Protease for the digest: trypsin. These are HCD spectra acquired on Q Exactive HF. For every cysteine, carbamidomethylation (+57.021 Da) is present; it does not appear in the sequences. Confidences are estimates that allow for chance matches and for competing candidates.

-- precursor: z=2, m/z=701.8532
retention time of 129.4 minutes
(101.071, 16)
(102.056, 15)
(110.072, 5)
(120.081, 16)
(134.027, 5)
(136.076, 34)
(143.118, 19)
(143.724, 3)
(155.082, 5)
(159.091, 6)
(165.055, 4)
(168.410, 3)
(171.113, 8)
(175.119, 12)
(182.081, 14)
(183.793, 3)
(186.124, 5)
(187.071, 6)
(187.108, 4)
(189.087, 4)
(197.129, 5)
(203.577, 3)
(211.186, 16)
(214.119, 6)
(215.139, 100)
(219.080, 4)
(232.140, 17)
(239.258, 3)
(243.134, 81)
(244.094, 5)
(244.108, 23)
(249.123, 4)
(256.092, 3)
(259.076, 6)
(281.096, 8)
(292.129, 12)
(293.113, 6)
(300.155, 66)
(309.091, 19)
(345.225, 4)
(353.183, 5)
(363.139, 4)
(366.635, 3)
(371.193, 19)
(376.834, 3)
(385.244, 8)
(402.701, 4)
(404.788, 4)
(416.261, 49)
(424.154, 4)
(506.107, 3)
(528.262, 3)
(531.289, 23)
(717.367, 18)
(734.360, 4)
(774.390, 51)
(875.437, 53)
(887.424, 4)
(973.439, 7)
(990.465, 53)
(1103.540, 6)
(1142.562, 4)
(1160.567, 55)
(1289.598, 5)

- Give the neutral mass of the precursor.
  Take the m/z, subtract 1.00728, multiply what remains by 2, and you get 1401.692 Da.

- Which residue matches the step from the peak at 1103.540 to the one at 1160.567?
  Subtraction gives 57.027, which matches the residue mass of glycine (G) (57.021).

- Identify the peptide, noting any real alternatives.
  LEGLDTGWN(deam)ALGR
Estimated confidence: 0.99

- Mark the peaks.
  imm E = 102.056, internal GL-CO = 143.118, imm W = 159.091, internal GL = 171.113, y1 = 175.119, internal EG = 187.071, a2 = 215.139, y2 = 232.140, b2 = 243.134, internal GW = 244.108, b3 = 300.155, y3 = 345.225, y4 = 416.261, b5 = 528.262, y5 = 531.289, y6 = 717.367, y7 = 774.390, y8 = 875.437, y9-NH3 = 973.439, y9 = 990.465, y10 = 1103.540, y11-H2O = 1142.562, y11 = 1160.567

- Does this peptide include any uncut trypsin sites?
  No, none.